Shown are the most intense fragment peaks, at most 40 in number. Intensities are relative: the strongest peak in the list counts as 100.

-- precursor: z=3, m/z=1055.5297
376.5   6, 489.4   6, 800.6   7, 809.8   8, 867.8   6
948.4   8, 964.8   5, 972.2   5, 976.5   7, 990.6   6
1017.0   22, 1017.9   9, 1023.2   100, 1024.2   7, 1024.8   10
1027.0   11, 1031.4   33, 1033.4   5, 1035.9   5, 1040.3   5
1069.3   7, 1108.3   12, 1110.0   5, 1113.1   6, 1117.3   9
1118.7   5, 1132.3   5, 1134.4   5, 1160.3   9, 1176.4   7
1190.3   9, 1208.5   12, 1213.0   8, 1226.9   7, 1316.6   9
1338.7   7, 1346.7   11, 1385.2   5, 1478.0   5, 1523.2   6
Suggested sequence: (tmt)-RVPS(ph)PVSSEDDLQEEEQLEQAIK(tmt) 60% or (tmt)-RVPSPVSS(ph)EDDLQEEEQLEQAIK(tmt) 15% or (tmt)-RVPSPVS(ph)SEDDLQEEEQLEQAIK(tmt) 15%
Same sequence; the site is what is uncertain.
Source protein: Secretogranin-2 (Scg2, Q03517)
Species: Mus musculus
Ion assignments (top candidate):
1023.2: parent-H3PO4³⁺
1208.5: y(19)²⁺
1316.6: y(9)
1190.3: b(19)-H3PO4²⁺
1160.3: y(18)²⁺
1069.3: b(17)-H3PO4²⁺
1338.7: b(21)²⁺
376.5: y(1)
489.4: y(2)

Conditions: Source organism: Mus musculus. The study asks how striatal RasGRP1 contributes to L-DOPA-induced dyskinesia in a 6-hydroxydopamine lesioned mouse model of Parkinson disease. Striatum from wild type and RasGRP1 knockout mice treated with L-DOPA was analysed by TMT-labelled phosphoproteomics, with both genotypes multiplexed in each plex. The sample: material: striatum; treatment: L-DOPA; extract: phosphopeptide enrichment (Fe-NTA). The digestion used trypsin. Precursors were fragmented using CID; instrument: Orbitrap Fusion. Fragment m/z values are accurate only to about 0.5.